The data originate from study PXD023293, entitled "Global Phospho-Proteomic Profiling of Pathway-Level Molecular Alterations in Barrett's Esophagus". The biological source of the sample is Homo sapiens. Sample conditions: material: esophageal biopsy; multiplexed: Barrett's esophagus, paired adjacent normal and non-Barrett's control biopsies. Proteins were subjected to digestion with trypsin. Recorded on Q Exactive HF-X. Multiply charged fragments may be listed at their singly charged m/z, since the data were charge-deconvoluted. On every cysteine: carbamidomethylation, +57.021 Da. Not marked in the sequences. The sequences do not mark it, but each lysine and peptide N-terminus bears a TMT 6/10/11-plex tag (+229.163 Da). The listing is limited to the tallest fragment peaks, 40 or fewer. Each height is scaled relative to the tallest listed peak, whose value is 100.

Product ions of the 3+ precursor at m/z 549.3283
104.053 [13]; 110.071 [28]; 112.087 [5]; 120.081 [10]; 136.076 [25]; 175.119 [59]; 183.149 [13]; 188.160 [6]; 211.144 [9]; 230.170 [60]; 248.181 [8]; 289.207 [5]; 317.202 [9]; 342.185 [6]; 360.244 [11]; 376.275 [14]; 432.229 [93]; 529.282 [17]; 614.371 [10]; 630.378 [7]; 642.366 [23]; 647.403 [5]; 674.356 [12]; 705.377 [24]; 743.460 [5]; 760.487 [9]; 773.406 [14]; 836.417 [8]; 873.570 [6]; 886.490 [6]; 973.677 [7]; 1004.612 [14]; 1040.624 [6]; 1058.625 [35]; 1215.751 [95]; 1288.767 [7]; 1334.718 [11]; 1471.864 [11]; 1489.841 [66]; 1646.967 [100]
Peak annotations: y1 175.12, y3 647.40, y4 760.49, y5 873.57, y6 1004.61, b1 317.20, b2 432.23, b3 529.28, b4 642.37, b5 773.41, b6 886.49, b9 1471.86, y3-NH3 630.38, y4-NH3 743.46, a1 289.21, a4 614.37, internal PIM 342.19, imm(M) 104.05, imm(R-NH3) 112.09, cleaved tag 230.17
Hits:
#1 SDPIMLLKDR | secure
Mass error: -0.5 ppm | Intensity explained: 43% | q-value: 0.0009 | Observed mass: 1644.963 Da | Residues the ladder does not order: K8-D9